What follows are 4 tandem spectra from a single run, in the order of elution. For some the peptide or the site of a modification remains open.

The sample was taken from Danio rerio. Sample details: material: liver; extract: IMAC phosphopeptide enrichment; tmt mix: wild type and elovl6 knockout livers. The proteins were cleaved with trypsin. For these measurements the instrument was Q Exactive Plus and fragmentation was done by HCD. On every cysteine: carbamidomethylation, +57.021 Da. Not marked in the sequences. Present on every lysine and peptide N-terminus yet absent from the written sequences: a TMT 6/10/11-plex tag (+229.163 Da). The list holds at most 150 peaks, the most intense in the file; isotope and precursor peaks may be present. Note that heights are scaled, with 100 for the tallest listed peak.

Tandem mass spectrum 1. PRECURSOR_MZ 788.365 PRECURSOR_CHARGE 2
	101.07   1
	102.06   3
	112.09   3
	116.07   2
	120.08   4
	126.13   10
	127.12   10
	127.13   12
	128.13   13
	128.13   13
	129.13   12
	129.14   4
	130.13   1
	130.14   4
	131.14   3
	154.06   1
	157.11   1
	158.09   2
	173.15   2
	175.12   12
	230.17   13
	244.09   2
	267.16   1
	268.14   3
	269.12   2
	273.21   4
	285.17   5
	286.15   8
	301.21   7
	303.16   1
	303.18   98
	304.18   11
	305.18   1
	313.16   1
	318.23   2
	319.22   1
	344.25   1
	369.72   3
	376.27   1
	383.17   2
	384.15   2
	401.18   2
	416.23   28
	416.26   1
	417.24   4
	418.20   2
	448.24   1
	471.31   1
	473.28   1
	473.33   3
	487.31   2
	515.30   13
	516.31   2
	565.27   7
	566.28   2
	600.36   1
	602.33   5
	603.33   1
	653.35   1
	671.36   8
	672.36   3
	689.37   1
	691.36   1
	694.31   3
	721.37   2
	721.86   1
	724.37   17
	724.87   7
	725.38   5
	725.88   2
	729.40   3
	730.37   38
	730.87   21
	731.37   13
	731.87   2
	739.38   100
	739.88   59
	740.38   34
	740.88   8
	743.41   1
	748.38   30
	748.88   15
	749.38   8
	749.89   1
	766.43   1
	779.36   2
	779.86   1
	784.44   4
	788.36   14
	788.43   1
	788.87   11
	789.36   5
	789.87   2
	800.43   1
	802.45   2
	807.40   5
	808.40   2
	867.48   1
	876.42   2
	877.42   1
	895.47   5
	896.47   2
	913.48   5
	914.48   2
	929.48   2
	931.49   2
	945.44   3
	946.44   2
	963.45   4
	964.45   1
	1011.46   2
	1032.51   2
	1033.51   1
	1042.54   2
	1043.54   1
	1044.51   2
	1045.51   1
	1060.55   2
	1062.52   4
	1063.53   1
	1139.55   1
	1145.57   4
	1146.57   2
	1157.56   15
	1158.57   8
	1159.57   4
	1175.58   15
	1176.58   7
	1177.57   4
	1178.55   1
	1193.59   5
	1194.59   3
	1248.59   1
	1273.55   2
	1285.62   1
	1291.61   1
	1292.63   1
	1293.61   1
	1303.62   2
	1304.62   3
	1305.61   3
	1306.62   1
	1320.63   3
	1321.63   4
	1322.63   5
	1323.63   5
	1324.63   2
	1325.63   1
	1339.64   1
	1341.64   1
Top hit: ADVSS(+79.97)LEFDQR, 0.99
Chemical formula: C61[13C]4H104N16[15N]O26P
Matched intensity: 67%
Ion assignments:
y1 175.12
y2 303.18
y3 418.20
y4 565.27
y5 694.31
y6 807.40
b1 301.21
b2 416.23
b3 515.30
b4 602.33
b7 1011.46
b9 1273.55
y1-H2O 157.11
y1-NH3 158.09
y2-H2O 285.17
y2-NH3 286.15
y3-NH3 401.18
y7-H3PO4 876.42
y8-H3PO4 963.45
y9-H3PO4 1062.52
b5-H3PO4 671.36
b6-H3PO4 784.44
b7-H3PO4 913.48
b8-H3PO4 1060.55
b9-H3PO4 1175.58
a1 273.21
a3 487.31
prec-H3PO4^2+ 739.38
prec-H2O^2+ 779.36
prec^2+ 788.36
internal DQ 244.09
imm(Q) 101.07
imm(E) 102.06
imm(R-NH3) 112.09
imm(F) 120.08
cleaved tag 230.17
tag reporter 126.13
tag reporter 127.12
tag reporter 127.13
tag reporter 128.13
tag reporter 128.13
tag reporter 129.13
tag reporter 129.14
tag reporter 130.13
tag reporter 130.14
tag reporter 131.14
y2 isotope 304.18
y2 2nd isotope 305.18
b2 isotope 417.24
b3 isotope 516.31
y4 isotope 566.28
b4 isotope 603.33
b5-H3PO4 isotope 672.36
prec-H3PO4^2+ isotope 739.88
prec-H3PO4^2+ 2nd isotope 740.38
prec-H3PO4^2+ 3rd isotope 740.88
prec-H2O^2+ isotope 779.86
prec^2+ isotope 788.87
prec^2+ 2nd isotope 789.36
prec^2+ 3rd isotope 789.87
y6 isotope 808.40
y7-H3PO4 isotope 877.42
b7-H3PO4 isotope 914.48
y8-H3PO4 isotope 964.45
y9-H3PO4 isotope 1063.53
b9-H3PO4 isotope 1176.58

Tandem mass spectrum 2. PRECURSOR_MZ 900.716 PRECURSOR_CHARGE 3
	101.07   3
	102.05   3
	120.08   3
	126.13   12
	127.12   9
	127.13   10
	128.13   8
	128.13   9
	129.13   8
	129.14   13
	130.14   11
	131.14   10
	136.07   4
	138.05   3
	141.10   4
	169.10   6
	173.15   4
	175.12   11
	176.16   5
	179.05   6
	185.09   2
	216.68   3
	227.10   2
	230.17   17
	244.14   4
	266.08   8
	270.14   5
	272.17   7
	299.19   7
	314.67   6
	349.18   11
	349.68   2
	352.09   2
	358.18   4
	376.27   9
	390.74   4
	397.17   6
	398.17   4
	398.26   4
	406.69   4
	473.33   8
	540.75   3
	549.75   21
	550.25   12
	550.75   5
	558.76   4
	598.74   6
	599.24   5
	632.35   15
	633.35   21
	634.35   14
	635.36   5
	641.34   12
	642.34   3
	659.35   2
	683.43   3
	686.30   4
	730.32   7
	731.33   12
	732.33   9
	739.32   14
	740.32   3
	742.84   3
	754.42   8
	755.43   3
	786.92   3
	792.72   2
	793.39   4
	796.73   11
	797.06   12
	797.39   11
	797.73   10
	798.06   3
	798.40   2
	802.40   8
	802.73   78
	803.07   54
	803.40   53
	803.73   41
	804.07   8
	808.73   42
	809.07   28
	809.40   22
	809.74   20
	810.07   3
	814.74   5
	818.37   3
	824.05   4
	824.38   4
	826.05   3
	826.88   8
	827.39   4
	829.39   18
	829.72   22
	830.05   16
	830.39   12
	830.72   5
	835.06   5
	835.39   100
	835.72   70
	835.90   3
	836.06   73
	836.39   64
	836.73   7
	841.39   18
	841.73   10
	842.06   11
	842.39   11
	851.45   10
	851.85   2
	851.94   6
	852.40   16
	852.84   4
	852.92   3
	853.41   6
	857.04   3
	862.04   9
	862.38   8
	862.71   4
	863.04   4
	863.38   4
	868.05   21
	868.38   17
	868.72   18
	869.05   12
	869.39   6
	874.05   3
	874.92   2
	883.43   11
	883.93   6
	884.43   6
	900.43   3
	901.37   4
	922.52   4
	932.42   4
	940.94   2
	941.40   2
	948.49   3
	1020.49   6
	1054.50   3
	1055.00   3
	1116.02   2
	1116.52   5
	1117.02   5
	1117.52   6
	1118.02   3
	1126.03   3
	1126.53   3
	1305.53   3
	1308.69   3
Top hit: S(+79.97)VQDLPAIGTDASQDS(+79.97)RNNS(+79.97)R, 0.85; else something else, 0.15
Chemical formula: C96[13C]4H170N32[15N]O48P3
Matched intensity: 19%
Ion assignments:
y1 175.12
b1 397.17
b4 739.32
b5 852.40
b7 1020.49
y2-H3PO4 244.14
y3-H3PO4 358.18
y5-H3PO4^2+ 314.67
y6-H3PO4^2+ 398.17
y10-H3PO4^2+ 598.74
b2-H3PO4 398.26
b4-H3PO4 641.34
b5-H3PO4 754.42
b7-H3PO4 922.52
b11-H3PO4 1308.69
prec-H3PO4^3+ 868.05
imm(Q) 101.07
cleaved tag 230.17
tag reporter 126.13
tag reporter 127.12
tag reporter 127.13
tag reporter 128.13
tag reporter 128.13
tag reporter 129.13
tag reporter 129.14
tag reporter 130.14
tag reporter 131.14
y10-H3PO4^2+ isotope 599.24
b4-H3PO4 isotope 642.34
b4 isotope 740.32
b5-H3PO4 isotope 755.43
b5 isotope 853.41
prec-H3PO4^3+ isotope 868.38
prec-H3PO4^3+ 2nd isotope 868.72
prec-H3PO4^3+ 3rd isotope 869.05

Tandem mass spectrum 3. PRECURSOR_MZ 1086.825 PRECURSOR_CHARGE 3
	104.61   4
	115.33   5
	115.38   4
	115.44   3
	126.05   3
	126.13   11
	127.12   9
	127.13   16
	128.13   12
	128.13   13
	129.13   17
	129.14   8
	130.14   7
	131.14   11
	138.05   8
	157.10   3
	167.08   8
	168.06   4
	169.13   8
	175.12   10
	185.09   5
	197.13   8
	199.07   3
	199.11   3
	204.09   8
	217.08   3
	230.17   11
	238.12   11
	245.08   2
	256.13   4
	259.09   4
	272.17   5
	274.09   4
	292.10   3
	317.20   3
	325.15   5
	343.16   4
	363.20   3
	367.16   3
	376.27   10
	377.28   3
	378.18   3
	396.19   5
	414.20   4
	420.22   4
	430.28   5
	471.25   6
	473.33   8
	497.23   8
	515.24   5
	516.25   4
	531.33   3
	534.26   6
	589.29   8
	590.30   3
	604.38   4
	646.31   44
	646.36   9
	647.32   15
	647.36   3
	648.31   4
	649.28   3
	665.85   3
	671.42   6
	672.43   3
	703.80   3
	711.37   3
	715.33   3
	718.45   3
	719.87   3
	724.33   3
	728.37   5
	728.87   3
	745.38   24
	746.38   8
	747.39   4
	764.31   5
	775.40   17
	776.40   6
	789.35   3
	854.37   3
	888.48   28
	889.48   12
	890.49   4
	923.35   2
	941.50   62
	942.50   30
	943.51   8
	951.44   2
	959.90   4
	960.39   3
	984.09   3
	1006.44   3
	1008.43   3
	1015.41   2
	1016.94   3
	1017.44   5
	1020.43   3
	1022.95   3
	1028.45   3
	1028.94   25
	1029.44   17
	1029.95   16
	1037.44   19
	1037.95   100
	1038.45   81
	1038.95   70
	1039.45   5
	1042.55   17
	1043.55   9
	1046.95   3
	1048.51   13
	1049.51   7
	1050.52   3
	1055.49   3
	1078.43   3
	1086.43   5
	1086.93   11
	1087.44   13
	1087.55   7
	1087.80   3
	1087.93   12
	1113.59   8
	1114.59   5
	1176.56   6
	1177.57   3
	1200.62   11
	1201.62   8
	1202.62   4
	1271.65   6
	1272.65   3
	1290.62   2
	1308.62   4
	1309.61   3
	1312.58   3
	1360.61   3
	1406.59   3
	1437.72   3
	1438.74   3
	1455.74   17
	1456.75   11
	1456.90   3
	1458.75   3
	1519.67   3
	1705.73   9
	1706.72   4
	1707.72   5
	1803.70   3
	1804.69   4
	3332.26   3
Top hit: SITDEICQS(+79.97)DSEEPSASATPVVGPETSR, 0.55; else SITDEICQSDS(+79.97)EEPSASATPVVGPETSR, 0.45
The doubt is over which residue is modified.
Ion assignments, assuming the first:
y1 175.12
y3 363.20
y5 589.29
y6 646.31
y7 745.38
y9 941.50
y9^2+ 471.25
y10 1042.55
y11 1113.59
y12 1200.62
y13 1271.65
y15 1455.74
y15^2+ 728.37
b1 317.20
b2 430.28
b3 531.33
b4 646.36
b5 775.40
b6 888.48
b7 1048.51
b8 1176.56
b13 1803.70
y15-H2O 1437.72
y15-NH3^2+ 719.87
b10-H3PO4 1360.61
b13-H3PO4 1705.73
internal VG 157.10
internal PS-H2O 167.08
internal PV-CO 169.13
internal PS 185.09
internal PV 197.13
internal TD-H2O 199.07
internal TP 199.11
internal TD 217.08
internal PSA-H2O 238.12
internal DE 245.08
internal PSA 256.13
internal EE 259.09
internal PSAS 343.16
internal PSASA 414.20
internal PSASAT 515.24
cleaved tag 230.17
tag reporter 126.13
tag reporter 127.12
tag reporter 127.13
tag reporter 128.13
tag reporter 128.13
tag reporter 129.13
tag reporter 129.14
tag reporter 130.14
tag reporter 131.14
y5 isotope 590.30
y6 isotope 647.32
b4 isotope 647.36
y6 2nd isotope 648.31
y15^2+ isotope 728.87
y7 isotope 746.38
y7 2nd isotope 747.39
b5 isotope 776.40
b6 isotope 889.48
b6 2nd isotope 890.49
y9 isotope 942.50
y9 2nd isotope 943.51
y10 isotope 1043.55
b7 isotope 1049.51
b7 2nd isotope 1050.52
y11 isotope 1114.59
b8 isotope 1177.57
y12 isotope 1201.62
y12 2nd isotope 1202.62
y13 isotope 1272.65
y15 isotope 1456.75
b13-H3PO4 isotope 1706.72
b13-H3PO4 2nd isotope 1707.72
b13 isotope 1804.69

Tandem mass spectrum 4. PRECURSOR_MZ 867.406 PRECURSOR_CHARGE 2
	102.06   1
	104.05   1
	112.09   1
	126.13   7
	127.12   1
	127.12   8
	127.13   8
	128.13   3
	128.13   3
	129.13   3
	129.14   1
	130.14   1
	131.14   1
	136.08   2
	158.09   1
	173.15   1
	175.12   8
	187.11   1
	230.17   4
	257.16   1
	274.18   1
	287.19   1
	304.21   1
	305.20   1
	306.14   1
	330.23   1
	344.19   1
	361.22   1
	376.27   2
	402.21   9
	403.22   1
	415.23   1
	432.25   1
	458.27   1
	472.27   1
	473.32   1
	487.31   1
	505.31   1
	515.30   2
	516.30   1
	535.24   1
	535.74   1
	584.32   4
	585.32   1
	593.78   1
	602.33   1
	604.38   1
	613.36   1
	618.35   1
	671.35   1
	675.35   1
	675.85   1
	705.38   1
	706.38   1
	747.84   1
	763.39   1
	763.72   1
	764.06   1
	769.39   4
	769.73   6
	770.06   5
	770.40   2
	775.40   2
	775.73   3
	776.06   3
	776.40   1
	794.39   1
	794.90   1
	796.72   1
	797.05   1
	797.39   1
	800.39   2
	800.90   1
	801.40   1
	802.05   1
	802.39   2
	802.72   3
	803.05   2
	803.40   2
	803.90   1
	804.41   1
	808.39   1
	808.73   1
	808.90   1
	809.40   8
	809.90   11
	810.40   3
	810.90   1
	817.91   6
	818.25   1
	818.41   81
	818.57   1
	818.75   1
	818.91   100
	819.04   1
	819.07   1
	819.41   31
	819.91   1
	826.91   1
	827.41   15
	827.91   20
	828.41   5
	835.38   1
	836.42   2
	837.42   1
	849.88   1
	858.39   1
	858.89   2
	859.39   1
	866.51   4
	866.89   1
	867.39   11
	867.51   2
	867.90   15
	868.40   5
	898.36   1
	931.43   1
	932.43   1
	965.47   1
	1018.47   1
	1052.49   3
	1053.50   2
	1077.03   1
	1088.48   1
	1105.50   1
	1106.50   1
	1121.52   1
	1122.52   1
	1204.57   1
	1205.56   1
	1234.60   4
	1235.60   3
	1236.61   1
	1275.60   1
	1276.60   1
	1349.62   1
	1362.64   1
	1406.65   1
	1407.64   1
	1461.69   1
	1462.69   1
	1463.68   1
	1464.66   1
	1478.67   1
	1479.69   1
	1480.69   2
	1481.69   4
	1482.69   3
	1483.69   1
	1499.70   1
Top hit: GDLS(+79.97)SEMSSVASVR, 0.95
Chemical formula: C64[13C]4H118N18[15N]O29PS
Matched intensity: 69%
Ion assignments:
y1 175.12
y2 274.18
y3 361.22
y4 432.25
y6 618.35
y7 705.38
y8 836.42
y9 965.47
y10 1052.49
b1 287.19
b2 402.21
b3 515.30
b6 898.36
y1-NH3 158.09
y2-NH3 257.16
y3-NH3 344.19
y4-NH3 415.23
y11-H3PO4 1121.52
y12-H3PO4 1234.60
y13-H3PO4 1349.62
b4-H3PO4 584.32
b5-H3PO4 671.35
b6-H3PO4 800.39
b7-H3PO4 931.43
b8-H3PO4 1018.47
b9-H3PO4 1105.50
b10-H3PO4 1204.57
b11-H3PO4 1275.60
b12-H3PO4 1362.64
b13-H3PO4 1461.69
a3 487.31
prec-H3PO4^2+ 818.41
prec-H2O^2+ 858.39
prec^2+ 867.39
imm(E) 102.06
imm(M) 104.05
imm(R-NH3) 112.09
cleaved tag 230.17
tag reporter 126.13
tag reporter 127.12
tag reporter 127.12
tag reporter 127.13
tag reporter 128.13
tag reporter 128.13
tag reporter 129.13
tag reporter 129.14
tag reporter 130.14
tag reporter 131.14
b2 isotope 403.22
b3 isotope 516.30
b4-H3PO4 isotope 585.32
y7 isotope 706.38
b6-H3PO4 isotope 801.40
prec-H3PO4^2+ isotope 818.91
prec-H3PO4^2+ 2nd isotope 819.41
prec-H3PO4^2+ 3rd isotope 819.91
y8 isotope 837.42
prec-H2O^2+ isotope 858.89
prec-H2O^2+ 2nd isotope 859.39
prec^2+ isotope 867.90
prec^2+ 2nd isotope 868.40
b7-H3PO4 isotope 932.43
y10 isotope 1053.50
b9-H3PO4 isotope 1106.50
y11-H3PO4 isotope 1122.52
b10-H3PO4 isotope 1205.56
y12-H3PO4 isotope 1235.60
y12-H3PO4 2nd isotope 1236.61
b11-H3PO4 isotope 1276.60
b13-H3PO4 isotope 1462.69